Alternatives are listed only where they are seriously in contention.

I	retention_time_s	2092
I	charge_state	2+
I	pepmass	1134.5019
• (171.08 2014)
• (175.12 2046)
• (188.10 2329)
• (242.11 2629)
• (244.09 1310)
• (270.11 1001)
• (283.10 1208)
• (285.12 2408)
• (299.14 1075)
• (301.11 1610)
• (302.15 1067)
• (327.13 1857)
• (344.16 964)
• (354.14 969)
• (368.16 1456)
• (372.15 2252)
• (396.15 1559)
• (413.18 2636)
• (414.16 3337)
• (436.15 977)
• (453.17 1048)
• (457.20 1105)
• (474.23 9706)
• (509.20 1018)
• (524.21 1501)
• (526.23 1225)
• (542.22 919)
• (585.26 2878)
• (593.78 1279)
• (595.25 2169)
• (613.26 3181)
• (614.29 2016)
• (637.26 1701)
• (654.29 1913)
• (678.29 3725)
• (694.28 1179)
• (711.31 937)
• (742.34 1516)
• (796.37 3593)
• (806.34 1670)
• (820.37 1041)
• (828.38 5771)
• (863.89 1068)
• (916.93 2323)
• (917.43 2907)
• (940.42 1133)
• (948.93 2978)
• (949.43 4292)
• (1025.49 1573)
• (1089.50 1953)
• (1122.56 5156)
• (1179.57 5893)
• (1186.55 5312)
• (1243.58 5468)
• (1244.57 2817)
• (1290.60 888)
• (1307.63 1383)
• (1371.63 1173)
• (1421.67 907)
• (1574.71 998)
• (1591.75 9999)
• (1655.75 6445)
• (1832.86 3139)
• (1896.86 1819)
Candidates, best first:
- GDAGAP[Oxidation]GAP[Oxidation]GNQGPP[Oxidation]GLQGM[Oxidation]P[Oxidation]GER - 75%
Neutral mass: 2266.989 Da
Identified fragments: 175.12 [y1]; 474.23 [y4]; 678.29 [y6]; 806.34 [y7]; 1089.50 [y10]; 1186.55 [y11]; 1243.58 [y12]; 1371.63 [y13]; 1655.75 [y16]; 828.38 [y16^2+]; 863.89 [y17^2+]; 1896.86 [y19]; 948.93 [y19^2+]; 244.09 [b3]; 301.11 [b4]; 372.15 [b5]; 542.22 [b7]; 613.26 [b8]; 344.16 [y3-NH3]; 457.20 [y4-NH3]; 614.29 [y6-CH4SO]; 1122.56 [y11-CH4SO]; 1179.57 [y12-CH4SO]; 1307.63 [y13-CH4SO]; 1421.67 [y14-CH4SO]; 1591.75 [y16-CH4SO]; 796.37 [y16-CH4SO^2+]; 1832.86 [y19-CH4SO]; 916.93 [y19-CH4SO^2+]; 940.42 [y19-NH3^2+]; 283.10 [b4-H2O]; 354.14 [b5-H2O]; 524.21 [b7-H2O]; 595.25 [b8-H2O]; 585.26 [a8]; 171.08 [P[Oxidation]G internal]; 242.11 [GAP[Oxidation] internal]; 285.12 [P[Oxidation]GN internal]; 299.14 [GAP[Oxidation]G internal]; 413.18 [P[Oxidation]GNQ internal]; 526.23 [P[Oxidation]GAP[Oxidation]GN internal]; 917.43 [y19-CH4SO^2+ isotope]

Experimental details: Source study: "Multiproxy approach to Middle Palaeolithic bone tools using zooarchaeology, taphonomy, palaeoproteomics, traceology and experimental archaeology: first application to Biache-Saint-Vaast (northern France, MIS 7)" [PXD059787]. The digest was prepared with trypsin. Fragmentation used: HCD.